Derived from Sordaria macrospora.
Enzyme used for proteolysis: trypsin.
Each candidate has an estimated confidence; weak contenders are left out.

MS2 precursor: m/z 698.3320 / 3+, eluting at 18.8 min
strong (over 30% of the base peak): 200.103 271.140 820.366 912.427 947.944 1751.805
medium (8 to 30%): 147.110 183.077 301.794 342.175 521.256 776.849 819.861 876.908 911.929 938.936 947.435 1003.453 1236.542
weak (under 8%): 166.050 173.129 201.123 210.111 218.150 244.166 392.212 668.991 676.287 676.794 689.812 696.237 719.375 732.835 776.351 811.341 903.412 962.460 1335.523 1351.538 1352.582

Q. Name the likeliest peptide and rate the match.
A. AQAALSSLDSNNREDESSAK (99%)

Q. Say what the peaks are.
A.
y1 147.11
y2 218.15
y4 392.21
y5 521.26
y11 1236.54
y12(2+) 676.29
y13(2+) 732.84
y14(2+) 776.35
y15(2+) 819.86
y16 1751.81
y17(2+) 911.93
y18(2+) 947.44
b2 200.10
b3 271.14
b4 342.18
y2-NH3 201.12
y8-H2O 903.41
y15-NH3(2+) 811.34
y18-NH3(2+) 938.94
b2-NH3 183.08

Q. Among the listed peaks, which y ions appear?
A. y1, y2, y4, y5, y11, y12, y13, y14, y15, y16, y17 and y18.